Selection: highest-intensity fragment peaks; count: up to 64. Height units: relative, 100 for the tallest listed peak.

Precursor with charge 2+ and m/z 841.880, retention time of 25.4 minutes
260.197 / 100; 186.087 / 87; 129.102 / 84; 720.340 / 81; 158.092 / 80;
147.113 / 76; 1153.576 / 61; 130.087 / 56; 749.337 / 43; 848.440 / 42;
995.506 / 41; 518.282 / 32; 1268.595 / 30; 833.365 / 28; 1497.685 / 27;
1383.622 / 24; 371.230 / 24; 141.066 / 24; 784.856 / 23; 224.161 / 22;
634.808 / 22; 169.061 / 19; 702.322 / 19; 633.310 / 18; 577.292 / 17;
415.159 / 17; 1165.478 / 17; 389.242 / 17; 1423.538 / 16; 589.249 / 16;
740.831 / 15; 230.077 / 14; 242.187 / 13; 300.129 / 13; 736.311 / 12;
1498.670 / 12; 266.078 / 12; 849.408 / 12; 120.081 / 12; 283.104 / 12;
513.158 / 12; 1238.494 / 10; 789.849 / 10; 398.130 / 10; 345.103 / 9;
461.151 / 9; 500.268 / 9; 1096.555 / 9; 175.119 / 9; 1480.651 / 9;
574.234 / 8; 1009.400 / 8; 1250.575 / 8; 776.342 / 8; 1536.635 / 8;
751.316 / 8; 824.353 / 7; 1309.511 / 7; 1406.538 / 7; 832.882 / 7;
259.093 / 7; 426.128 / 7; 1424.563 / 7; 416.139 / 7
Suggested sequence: NANDDGTFKSDEELK [99%]
Mods: none; Molecular formula: C69H107N19O30; Source protein: Sulfurtransferase (OGH68_16885, A0ABY6I7M7); Position in protein: 201-215
Fragment annotation:
147.113	y1
260.197	y2
389.242	y3
518.282	y4
633.310	y5
720.340	y6
848.440	y7
995.506	y8
1096.555	y9
1153.576	y10
577.292	y10^2
1268.595	y11
634.808	y11^2
1383.622	y12
1497.685	y13
749.337	y13^2
784.856	y14^2
186.087	b2
300.129	b3
415.159	b4
1165.478	b11
1536.635	b14
129.102	y1-H2O
130.087	y1-NH3
242.187	y2-H2O
371.230	y3-H2O
500.268	y4-H2O
702.322	y6-H2O
1250.575	y11-H2O
1480.651	y13-NH3
740.831	y13-NH3^2
776.342	y14-NH3^2
169.061	b2-NH3
283.104	b3-NH3
398.130	b4-NH3
513.158	b5-NH3
574.234	b11-H2O^2
1406.538	b13-NH3
158.092	a2
832.882	precursor-H2O^2
833.365	precursor-NH3^2
230.077	int(ND)
259.093	int(EE)
345.103	int(NDD)
416.139	int(ANDD)
461.151	int(SDEE)
120.081	immonium F

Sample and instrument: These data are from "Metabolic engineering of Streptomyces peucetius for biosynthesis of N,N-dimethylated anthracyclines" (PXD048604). Species of origin: Streptomyces peucetius subsp. caesius. Digestion: trypsin. The instrument in this experiment was Q Exactive HF; ions were fragmented by HCD.